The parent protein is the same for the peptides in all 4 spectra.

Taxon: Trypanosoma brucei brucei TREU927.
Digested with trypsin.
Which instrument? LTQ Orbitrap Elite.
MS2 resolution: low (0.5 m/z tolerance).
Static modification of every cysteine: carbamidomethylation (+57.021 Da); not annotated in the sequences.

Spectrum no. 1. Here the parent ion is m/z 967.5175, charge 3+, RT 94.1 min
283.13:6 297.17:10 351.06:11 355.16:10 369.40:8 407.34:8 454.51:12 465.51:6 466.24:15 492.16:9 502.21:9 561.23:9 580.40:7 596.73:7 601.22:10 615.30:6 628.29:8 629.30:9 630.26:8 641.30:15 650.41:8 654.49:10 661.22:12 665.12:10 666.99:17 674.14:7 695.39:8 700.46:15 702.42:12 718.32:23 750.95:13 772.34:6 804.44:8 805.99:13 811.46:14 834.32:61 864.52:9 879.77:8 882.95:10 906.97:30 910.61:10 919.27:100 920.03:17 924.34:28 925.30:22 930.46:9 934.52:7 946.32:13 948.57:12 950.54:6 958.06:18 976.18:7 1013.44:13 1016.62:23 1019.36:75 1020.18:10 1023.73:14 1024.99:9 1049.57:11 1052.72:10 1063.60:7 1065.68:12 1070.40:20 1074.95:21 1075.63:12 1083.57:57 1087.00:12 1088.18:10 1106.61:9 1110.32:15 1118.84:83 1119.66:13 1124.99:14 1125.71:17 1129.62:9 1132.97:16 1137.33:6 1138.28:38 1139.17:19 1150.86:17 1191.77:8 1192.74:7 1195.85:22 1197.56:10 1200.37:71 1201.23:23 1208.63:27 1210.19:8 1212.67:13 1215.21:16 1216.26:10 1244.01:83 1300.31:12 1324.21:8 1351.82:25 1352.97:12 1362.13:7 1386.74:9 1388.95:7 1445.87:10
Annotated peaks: [(641.30, "y5"), (811.46, "y7 +GL"), (1023.73, "y9 +VL"), (1195.85, "y11 +AT"), (1351.82, "y13 +GV"), (834.32, "y16++ +TTI"), (919.27, "y18++ +GI"), (1019.36, "y20++ +SL"), (1083.57, "y21++ +Q"), (1118.84, "y22++ +A"), (1200.37, "y23++ +Y"), (1244.01, "y24++ +S"), (1300.31, "y25++ +L"), (1386.74, "y27++ +DG"), (502.21, "b5"), (665.12, "b6 +Y"), (864.52, "b8 +AQ"), (1106.61, "y10-H2O"), (718.32, "b7-H2O"), (934.52, "b9-NH3"), (1352.97, "y13 isotope")]
Call: EDGLSYAQSLGITTIGVATVLGLTEHVR, 99%

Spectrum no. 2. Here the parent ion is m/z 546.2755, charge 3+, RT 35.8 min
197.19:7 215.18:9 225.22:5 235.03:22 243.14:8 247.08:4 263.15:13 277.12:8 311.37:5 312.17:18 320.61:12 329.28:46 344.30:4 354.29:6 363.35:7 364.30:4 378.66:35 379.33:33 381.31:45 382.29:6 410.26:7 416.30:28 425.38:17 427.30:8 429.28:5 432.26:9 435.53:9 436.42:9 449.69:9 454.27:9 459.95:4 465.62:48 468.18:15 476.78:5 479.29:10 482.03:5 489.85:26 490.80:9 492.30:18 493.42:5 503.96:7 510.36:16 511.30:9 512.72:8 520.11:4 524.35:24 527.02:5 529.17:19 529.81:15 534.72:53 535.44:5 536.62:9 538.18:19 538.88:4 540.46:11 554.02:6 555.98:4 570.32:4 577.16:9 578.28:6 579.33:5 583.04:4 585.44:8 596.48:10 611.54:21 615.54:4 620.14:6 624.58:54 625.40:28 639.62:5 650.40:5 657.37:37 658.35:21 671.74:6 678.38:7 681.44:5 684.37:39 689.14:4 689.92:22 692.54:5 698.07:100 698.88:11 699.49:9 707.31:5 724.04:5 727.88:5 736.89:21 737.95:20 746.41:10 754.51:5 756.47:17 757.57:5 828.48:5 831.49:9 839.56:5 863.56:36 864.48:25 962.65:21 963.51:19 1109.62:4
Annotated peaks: [(381.31, "y3 +PHK"), (510.36, "y4 +E"), (657.37, "y5 +F"), (329.28, "y5++"), (756.47, "y6 +V"), (378.66, "y6++"), (436.42, "y7++ +D"), (624.58, "y10++ +GRY"), (698.07, "y11++ +F"), (465.62, "y11+++"), (754.51, "y12++ +L"), (243.14, "b2 +EL"), (492.30, "y4-H2O"), (429.28, "b4-H2O"), (432.26, "b7-H2O++"), (736.89, "b12-H2O++"), (215.18, "a2"), (540.46, "precursor-H2O+++"), (382.29, "y3 isotope"), (493.42, "y4-H2O isotope"), (658.35, "y5 isotope"), (757.57, "y6 isotope")]
Call: ELFGRYDVFEPHK, 99%

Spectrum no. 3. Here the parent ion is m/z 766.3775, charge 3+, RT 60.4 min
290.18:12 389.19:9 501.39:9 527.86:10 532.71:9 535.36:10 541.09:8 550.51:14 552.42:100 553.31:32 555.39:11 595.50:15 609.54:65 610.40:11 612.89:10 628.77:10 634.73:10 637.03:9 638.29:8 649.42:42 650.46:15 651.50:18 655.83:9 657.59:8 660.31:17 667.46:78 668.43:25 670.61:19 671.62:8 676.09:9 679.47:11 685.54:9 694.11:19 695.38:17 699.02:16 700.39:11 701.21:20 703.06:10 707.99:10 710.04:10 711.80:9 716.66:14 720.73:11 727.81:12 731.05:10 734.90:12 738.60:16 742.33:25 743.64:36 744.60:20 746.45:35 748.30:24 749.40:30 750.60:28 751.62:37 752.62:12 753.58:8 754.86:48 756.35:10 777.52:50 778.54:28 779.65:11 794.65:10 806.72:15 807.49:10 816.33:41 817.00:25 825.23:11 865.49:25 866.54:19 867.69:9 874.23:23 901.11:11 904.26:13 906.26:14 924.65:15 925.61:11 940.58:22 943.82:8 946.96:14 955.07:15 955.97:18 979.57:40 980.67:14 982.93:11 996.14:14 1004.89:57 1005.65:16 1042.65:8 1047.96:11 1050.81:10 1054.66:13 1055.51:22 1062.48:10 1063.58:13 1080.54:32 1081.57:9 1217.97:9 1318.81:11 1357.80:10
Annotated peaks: [(290.18, "y2 +DR"), (552.42, "y4 +YV"), (667.46, "y5 +D"), (865.49, "y7 +VV"), (979.57, "y8 +N"), (541.09, "y9++ +T"), (1357.80, "y11 +NY"), (679.47, "y11++"), (825.23, "y13++ +QY"), (649.42, "b6"), (777.52, "b7 +Q"), (940.58, "b8 +Y"), (1054.66, "b9 +N"), (527.86, "b9++"), (609.54, "b10++ +Y"), (1318.81, "b11 +T"), (816.33, "b14++ +NVV"), (955.07, "b16++ +DY"), (1004.89, "b17++ +V"), (535.36, "y4-NH3"), (749.40, "y6-NH3"), (1080.54, "y9 or y18++"), (553.31, "y4 isotope"), (650.46, "b6 isotope"), (668.43, "y5 isotope"), (778.54, "b7 isotope"), (980.67, "y8 isotope")]
Call: HLADIVQYNYTNVVDYVDR, 99%

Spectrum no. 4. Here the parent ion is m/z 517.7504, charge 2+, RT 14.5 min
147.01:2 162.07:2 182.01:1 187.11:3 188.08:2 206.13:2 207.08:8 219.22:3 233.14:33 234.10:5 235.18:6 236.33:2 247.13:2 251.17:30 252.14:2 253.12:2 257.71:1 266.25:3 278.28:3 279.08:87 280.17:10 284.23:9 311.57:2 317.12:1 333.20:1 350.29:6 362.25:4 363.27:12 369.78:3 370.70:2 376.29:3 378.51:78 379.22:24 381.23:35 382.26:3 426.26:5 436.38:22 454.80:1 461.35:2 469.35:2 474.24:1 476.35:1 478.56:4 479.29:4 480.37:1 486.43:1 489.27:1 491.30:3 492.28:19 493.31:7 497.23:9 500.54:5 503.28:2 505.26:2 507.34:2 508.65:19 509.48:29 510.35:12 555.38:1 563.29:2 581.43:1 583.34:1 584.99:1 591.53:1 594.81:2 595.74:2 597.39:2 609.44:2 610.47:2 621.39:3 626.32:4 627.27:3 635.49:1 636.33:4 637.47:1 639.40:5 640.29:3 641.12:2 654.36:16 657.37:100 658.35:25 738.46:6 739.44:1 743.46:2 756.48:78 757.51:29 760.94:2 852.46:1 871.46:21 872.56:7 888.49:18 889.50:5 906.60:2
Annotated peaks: [(284.23, "y2 +HK"), (381.23, "y3 +P"), (510.35, "y4 +E"), (657.37, "y5 +F"), (756.48, "y6 +V"), (871.46, "y7 +D"), (436.38, "y7++"), (279.08, "b2 +YD"), (654.36, "b5 +VFE"), (888.49, "b7 +PH"), (266.25, "y2-H2O"), (363.27, "y3-H2O"), (492.28, "y4-H2O"), (639.40, "y5-H2O"), (738.46, "y6-H2O"), (507.34, "b4-H2O"), (636.33, "b5-H2O"), (251.17, "a2"), (350.29, "a3"), (626.32, "a5"), (508.65, "precursor-H2O++"), (382.26, "y3 isotope"), (637.47, "b5-H2O isotope"), (658.35, "y5 isotope"), (757.51, "y6 isotope"), (872.56, "y7 isotope"), (889.50, "b7 isotope")]
Call: YDVFEPHK, 99%

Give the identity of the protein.
Large ribosomal subunit protein uL29m (Tb09.160.5240, Q38EM7).

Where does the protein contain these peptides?
ELFGRYDVFEPHK (156-168), YDVFEPHK (161-168), EDGLSYAQSLGITTIGVATVLGLTEHVR (331-358), HLADIVQYNYTNVVDYVDR (404-422).

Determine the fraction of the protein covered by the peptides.
13% coverage, from 60 of 471 residues.